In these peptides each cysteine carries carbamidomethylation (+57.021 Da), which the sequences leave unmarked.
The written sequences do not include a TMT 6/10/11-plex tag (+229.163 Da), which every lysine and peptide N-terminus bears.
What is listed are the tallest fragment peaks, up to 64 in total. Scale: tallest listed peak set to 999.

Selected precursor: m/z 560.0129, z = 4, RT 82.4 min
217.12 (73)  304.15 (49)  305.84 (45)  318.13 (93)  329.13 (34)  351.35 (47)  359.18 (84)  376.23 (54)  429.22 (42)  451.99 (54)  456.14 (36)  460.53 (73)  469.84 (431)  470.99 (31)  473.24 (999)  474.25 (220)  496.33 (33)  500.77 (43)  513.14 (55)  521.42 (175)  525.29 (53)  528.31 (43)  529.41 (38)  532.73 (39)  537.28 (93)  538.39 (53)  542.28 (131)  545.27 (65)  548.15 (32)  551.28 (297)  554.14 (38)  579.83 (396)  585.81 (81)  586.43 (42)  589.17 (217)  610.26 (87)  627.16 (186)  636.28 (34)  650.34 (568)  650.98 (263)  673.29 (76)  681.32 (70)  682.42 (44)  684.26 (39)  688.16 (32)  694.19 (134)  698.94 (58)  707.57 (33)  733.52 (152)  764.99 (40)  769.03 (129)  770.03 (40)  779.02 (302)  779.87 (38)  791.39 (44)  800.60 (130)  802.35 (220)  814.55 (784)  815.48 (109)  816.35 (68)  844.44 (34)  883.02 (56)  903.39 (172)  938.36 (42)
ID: EWRPQDEEPCAHPNSR
Match confidence: 99%
Could also be: none
Modifications: only the fixed ones
Intensity explained: 57%
Cleavages seen: 11 of 15
From protein: Phosphoenolpyruvate carboxykinase, cytosolic [GTP] (Pck1, P07379)
Location: 390-405
Taxon: Rattus norvegicus
Peak labels: 376.23 (y3 +NSR), 473.24 (y4 +P), 610.26 (y5 +H), 681.32 (y6 +A), 938.36 (y8 +PC), 469.84 (y8++), 769.03 (y13++), 627.16 (y15+++ +WR), 359.18 (b1 +E), 545.27 (b2 +W), 521.42 (b6++), 585.81 (b7++ +E), 650.34 (b8++ +E), 698.94 (b9++ +P), 779.02 (b10++ +C), 814.55 (b11++ +A), 883.02 (b12++ +H), 589.17 (b12+++), 673.29 (a3), 474.25 (y4 isotope)

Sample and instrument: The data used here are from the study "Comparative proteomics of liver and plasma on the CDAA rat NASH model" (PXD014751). This sample is of Rattus norvegicus origin. The sample: strain: Han Wistar (RjHan:WI); time: 12 weeks on diet; diet: CDAA and CSAA animals mixed in one TMT plex. Protein digestion was performed with trypsin. For these measurements the instrument was Orbitrap Fusion Lumos and fragmentation was done by CID. Fragment masses are of low resolution, good to about 0.5 m/z.